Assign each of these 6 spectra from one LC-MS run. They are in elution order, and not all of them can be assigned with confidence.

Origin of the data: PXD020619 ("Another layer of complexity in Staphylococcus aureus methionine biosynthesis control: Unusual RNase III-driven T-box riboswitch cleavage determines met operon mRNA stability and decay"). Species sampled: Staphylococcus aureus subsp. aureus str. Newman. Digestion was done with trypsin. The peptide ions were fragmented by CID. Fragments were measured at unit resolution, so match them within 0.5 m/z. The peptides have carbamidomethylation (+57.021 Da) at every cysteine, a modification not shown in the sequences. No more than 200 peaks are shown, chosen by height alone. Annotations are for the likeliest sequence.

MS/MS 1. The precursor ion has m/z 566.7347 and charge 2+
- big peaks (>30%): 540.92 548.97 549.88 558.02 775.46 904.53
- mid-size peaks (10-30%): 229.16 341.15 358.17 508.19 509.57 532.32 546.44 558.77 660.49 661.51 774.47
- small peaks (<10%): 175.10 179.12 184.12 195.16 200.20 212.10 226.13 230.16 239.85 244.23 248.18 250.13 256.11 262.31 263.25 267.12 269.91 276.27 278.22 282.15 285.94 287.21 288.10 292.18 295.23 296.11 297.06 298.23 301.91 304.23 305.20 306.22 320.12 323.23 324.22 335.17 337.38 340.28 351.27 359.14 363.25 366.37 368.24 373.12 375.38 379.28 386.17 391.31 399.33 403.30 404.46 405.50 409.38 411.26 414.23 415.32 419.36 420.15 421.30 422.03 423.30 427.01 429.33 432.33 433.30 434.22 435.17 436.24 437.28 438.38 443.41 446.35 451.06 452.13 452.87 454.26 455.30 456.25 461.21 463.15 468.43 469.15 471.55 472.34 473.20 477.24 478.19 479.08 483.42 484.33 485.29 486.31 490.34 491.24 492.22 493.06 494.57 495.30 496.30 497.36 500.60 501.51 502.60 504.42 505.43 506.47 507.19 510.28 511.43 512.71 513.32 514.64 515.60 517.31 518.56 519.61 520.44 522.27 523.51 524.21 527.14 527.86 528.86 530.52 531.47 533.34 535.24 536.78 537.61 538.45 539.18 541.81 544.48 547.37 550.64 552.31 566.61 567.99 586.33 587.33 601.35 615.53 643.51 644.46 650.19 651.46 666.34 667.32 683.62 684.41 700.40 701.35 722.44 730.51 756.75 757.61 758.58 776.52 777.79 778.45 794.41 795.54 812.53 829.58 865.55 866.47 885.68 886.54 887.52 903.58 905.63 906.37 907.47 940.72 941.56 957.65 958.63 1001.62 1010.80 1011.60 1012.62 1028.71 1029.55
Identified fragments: {"304.23": "y2", "432.33": "y3", "546.44": "y4", "661.51": "y5", "775.46": "y6", "904.53": "y7", "229.16": "b2", "358.17": "b3", "472.34": "b4", "587.33": "b5", "701.35": "b6", "886.54": "y7-H2O", "212.10": "b2-NH3", "340.28": "b3-H2O", "341.15": "b3-NH3", "558.02": "p-H2O++", "359.14": "b3 13C", "473.20": "b4 13C", "547.37": "y4 13C", "776.52": "y6 13C", "905.63": "y7 13C"}
Best hit: NNENN(+0.98)NQER
Confidence: moderate, 70%
Alternative assignments: NNEN(+0.98)NNQER - very low, 20%; NNENNN(+0.98)QER - very low, 10%
Same sequence; the site is what is uncertain.
Precursor neutral mass: 1131.455 Da

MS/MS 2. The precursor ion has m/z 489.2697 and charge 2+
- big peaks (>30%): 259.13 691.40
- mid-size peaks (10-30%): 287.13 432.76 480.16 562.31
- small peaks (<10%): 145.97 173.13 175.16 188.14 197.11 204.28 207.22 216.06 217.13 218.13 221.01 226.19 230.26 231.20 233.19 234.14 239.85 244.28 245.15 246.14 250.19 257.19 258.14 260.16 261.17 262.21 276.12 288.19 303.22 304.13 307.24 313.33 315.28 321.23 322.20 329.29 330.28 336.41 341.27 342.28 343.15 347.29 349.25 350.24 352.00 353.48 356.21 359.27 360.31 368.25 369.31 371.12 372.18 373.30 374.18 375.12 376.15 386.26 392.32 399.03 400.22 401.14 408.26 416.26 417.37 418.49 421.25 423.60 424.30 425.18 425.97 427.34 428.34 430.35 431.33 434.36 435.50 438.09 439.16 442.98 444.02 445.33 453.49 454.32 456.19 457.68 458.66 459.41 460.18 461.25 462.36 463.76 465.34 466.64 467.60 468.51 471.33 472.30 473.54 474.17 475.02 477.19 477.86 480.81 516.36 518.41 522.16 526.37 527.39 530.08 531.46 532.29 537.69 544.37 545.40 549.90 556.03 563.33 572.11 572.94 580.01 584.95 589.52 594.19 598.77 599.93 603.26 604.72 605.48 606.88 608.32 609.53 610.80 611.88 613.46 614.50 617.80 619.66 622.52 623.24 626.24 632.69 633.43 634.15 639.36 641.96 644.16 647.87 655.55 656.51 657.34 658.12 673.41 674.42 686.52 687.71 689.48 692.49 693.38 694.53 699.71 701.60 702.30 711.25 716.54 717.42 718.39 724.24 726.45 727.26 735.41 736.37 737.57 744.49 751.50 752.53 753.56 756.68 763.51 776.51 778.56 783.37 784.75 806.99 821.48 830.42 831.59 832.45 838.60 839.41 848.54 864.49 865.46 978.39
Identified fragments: {"234.14": "y2", "321.23": "y3", "434.36": "y4", "562.31": "y5", "691.40": "y6", "838.60": "y7", "287.13": "b2", "657.34": "b5", "673.41": "y6-H2O", "259.13": "a2", "480.16": "p-H2O++", "435.50": "y4 13C", "563.33": "y5 13C", "692.49": "y6 13C", "839.41": "y7 13C"}
Best hit: (+26.02)-IFEQLSSK
Confidence: very low, 30%
Precursor neutral mass: 976.525 Da

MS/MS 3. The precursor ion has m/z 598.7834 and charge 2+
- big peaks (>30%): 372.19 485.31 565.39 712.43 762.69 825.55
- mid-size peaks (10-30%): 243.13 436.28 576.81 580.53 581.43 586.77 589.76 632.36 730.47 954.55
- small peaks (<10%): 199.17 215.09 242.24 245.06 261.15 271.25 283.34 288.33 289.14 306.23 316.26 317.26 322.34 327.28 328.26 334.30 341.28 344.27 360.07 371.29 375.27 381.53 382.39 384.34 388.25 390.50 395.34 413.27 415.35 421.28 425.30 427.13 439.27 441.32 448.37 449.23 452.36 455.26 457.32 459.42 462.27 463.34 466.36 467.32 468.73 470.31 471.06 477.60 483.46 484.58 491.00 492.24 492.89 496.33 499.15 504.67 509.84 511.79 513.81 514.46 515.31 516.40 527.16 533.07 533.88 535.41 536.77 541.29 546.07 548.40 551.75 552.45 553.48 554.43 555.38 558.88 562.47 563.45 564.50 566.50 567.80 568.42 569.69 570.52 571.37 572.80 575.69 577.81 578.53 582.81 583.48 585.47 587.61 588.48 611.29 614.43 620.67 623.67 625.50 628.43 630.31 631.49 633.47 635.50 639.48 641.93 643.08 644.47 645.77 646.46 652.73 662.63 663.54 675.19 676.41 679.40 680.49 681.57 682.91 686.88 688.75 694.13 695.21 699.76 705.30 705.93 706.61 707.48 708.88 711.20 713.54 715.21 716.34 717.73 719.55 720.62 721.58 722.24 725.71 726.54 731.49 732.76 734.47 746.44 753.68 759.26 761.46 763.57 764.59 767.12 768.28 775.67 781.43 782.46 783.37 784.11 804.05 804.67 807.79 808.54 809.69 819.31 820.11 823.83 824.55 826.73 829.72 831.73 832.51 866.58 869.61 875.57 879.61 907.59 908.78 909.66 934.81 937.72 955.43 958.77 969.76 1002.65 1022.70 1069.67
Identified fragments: {"322.34": "y2", "436.28": "y3", "565.39": "y4", "712.43": "y5", "825.55": "y6", "954.55": "y7", "243.13": "b2", "372.19": "b3", "485.31": "b4", "632.36": "b5", "761.46": "b6", "467.32": "b4-H2O", "614.43": "b5-H2O", "215.09": "a2", "589.76": "p-H2O++", "566.50": "y4 13C", "633.47": "b5 13C", "713.54": "y5 13C", "826.73": "y6 13C", "955.43": "y7 13C"}
Best hit: (+26.02)-TDELFENFR
Confidence: high, 90%
PTMs: an acetaldehyde adduct on the N-terminus | Precursor error: +1.1 ppm | Precursor neutral mass: 1195.552 Da | Residues the ladder does not order: T1-D2, F8-R9

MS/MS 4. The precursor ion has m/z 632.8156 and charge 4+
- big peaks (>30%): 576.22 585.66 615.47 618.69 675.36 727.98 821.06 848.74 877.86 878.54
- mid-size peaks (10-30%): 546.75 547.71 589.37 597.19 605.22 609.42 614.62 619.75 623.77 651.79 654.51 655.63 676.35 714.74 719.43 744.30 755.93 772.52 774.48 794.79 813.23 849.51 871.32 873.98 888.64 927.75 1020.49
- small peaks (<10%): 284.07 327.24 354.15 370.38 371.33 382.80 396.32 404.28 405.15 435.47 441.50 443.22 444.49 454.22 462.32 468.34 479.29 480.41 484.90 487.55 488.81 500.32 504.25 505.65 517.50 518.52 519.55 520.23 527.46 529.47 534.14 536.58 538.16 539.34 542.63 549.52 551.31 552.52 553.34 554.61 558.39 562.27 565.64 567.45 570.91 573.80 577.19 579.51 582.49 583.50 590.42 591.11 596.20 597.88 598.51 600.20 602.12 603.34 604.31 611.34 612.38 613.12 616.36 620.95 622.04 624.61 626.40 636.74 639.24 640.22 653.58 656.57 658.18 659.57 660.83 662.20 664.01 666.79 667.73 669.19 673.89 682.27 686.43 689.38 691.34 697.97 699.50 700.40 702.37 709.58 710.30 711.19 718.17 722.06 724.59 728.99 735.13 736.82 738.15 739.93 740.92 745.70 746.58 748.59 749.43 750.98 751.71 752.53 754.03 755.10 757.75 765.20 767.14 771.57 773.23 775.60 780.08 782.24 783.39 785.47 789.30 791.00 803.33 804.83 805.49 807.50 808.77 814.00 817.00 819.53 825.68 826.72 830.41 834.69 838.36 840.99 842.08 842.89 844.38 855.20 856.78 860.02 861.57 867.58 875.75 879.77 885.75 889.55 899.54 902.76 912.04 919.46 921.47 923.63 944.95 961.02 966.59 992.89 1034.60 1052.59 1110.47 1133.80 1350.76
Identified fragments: {"462.32": "y3", "576.22": "y4", "675.36": "y5", "774.48": "y6", "888.64": "y7", "813.23": "y13++", "691.34": "b5", "654.51": "b11++", "727.98": "b12++", "821.06": "b13++", "547.71": "b13+++", "877.86": "b14++", "585.66": "b14+++", "927.75": "b15++", "651.79": "b16+++", "618.69": "b10++ or b15+++", "871.32": "y14++ or y7-NH3", "577.19": "y4 13C", "676.35": "y5 13C", "775.60": "y6 13C", "889.55": "y7 13C"}
Best hit: YQN(+0.98)KRPDYIGAFWNVVNWEK
Confidence: moderate, 65%
Alternative assignments: YQ(+0.98)NKRPDYIGAFWNVVNWEK - very low, 30%
Same sequence; the site is what is uncertain.
Precursor neutral mass: 2527.233 Da

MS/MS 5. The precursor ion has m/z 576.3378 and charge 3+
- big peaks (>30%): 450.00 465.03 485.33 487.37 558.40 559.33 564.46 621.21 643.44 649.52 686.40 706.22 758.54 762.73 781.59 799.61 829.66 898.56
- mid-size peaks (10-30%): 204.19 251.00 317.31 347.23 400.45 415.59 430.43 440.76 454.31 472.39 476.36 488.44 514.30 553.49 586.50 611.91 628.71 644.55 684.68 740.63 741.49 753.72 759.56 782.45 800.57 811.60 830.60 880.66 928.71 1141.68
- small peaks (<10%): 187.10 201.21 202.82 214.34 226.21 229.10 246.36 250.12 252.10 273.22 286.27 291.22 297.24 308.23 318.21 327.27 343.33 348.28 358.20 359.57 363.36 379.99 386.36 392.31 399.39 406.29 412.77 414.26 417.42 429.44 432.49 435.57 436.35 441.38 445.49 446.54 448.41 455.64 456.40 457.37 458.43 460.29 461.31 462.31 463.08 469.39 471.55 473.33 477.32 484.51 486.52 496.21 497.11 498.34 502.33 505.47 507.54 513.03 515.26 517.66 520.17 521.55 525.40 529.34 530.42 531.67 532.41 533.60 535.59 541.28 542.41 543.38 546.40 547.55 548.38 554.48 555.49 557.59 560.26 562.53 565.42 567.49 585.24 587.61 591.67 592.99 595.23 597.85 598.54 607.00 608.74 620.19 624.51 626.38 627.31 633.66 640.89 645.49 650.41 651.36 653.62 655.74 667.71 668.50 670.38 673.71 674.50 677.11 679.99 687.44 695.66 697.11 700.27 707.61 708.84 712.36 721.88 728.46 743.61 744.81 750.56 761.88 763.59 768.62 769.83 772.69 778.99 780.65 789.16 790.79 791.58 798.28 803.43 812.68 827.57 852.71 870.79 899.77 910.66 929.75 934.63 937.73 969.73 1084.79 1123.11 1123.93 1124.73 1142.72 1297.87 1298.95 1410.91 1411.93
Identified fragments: {"204.19": "y2", "317.31": "y3", "430.43": "y4", "487.37": "y5", "586.50": "y6", "643.44": "y7", "758.54": "y8", "829.66": "y9", "415.59": "y9++", "928.71": "y10", "465.03": "y10++", "521.55": "y11++", "628.71": "y13++", "472.39": "b5", "686.40": "b7", "799.61": "b8", "400.45": "b8++", "898.56": "b9", "450.00": "b9++", "969.73": "b10", "485.33": "b10++", "1141.68": "b12", "621.21": "b13++", "649.52": "b14++", "1410.91": "b15", "706.22": "b15++", "762.73": "b16++", "454.31": "b5-H2O", "553.49": "b6-H2O", "668.50": "b7-H2O", "476.36": "b10-H2O++", "562.53": "b12-H2O++", "611.91": "b13-H2O++", "753.72": "b16-H2O++", "473.33": "b5 13C", "488.44": "y5 13C", "554.48": "b6-H2O 13C", "644.55": "y7 13C", "687.44": "b7 13C", "759.56": "y8 13C", "800.57": "b8 13C", "830.60": "y9 13C", "929.75": "y10 13C", "1142.72": "b12 13C"}
Best hit: LGTSIVDIVAN(+0.98)GVGLLGK
Confidence: very high, 98%
PTMs: deamidation on N11 | Precursor error: +2.3 ppm | Precursor neutral mass: 1725.992 Da | Residues the ladder does not order: L1-I5, V6-D7, G17-K18

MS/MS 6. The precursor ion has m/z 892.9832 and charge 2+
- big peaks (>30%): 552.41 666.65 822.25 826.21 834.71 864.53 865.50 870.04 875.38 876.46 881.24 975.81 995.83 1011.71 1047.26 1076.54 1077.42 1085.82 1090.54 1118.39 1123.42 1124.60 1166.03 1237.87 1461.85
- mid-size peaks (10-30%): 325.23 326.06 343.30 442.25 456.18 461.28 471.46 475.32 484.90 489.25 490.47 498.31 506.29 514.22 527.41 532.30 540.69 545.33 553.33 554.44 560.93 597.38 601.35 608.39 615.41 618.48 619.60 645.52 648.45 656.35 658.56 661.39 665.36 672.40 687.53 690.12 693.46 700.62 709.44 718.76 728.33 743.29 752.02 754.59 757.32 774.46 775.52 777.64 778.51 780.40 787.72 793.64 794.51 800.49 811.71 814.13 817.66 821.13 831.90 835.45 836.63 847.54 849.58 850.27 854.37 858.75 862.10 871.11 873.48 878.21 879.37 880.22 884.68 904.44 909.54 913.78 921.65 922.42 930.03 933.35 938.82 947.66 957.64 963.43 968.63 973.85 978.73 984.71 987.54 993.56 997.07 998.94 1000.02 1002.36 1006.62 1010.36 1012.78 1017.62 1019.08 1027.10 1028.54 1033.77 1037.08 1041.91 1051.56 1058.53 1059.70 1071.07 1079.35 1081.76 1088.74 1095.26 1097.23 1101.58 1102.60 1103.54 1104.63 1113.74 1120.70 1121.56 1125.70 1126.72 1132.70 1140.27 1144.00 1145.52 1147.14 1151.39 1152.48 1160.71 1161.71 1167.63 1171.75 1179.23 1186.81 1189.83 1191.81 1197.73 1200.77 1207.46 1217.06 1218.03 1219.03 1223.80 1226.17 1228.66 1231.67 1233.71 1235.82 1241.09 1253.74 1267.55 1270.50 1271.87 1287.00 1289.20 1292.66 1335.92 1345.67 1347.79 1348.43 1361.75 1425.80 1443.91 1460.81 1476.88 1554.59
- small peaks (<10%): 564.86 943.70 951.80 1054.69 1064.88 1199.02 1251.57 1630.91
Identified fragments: {"475.32": "y4", "532.30": "y5", "661.39": "y6", "774.46": "y7", "921.65": "y8", "1120.70": "y10", "1233.71": "y11", "1460.81": "y13", "325.23": "b3", "552.41": "b5", "665.36": "b6", "793.64": "b7", "864.53": "b8", "1011.71": "b9", "1253.74": "b11", "1425.80": "b13", "834.71": "b15++", "648.45": "b6-NH3", "993.56": "b9-H2O", "553.33": "b5 13C", "794.51": "b7 13C", "1012.78": "b9 13C", "1121.56": "y10 13C"}
Best hit: (+26.02)-NAINLLQAFLEGDKNV
Confidence: high, 90%
PTMs: an acetaldehyde adduct on the N-terminus | Precursor error: +2.8 ppm | Precursor neutral mass: 1783.952 Da | Residues the ladder does not order: N1-I3, N4-L5, K14-N15